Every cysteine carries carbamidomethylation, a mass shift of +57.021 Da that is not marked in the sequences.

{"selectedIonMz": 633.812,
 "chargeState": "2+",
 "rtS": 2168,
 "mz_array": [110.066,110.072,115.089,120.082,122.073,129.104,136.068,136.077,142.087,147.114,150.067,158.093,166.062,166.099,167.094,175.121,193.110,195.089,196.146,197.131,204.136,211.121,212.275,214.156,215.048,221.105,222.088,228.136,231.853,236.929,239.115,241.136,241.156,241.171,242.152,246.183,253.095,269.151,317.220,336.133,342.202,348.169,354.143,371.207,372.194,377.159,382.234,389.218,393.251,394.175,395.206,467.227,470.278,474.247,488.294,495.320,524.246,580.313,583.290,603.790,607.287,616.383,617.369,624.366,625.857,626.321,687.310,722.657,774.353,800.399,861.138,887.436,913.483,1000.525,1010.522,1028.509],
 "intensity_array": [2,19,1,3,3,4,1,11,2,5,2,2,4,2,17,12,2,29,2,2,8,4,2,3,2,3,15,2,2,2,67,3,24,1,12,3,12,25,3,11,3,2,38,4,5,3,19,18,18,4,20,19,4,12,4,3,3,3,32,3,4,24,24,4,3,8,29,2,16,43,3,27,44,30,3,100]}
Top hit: THDLLYEGYR (confident, 99%)
Modifications: none; Molecular formula: C57H83N15O18; Explained intensity: 53%; From protein: Septin-1 (SEPTIN1, Q8WYJ6); Residues: 286-295; Taxon: Homo sapiens; Residues whose order the peaks leave open: G8-Y9
Interpreted peaks:
1028.509  y8
239.115  b2
913.483  y7
800.399  y6
354.143  b3
583.290  y9^2
687.310  y5
395.206  y3
467.227  b4
110.072  imm. H
253.095  int(HD)
175.121  y1
136.077  imm. Y
336.133  b3-H2O
372.194  b6^2
211.121  a2
580.313  b5
221.105  b2-H2O
524.246  y4
342.202  int(DLL)
158.093  y1-NH3

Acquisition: The sample originates from Homo sapiens. Fragmented using HCD.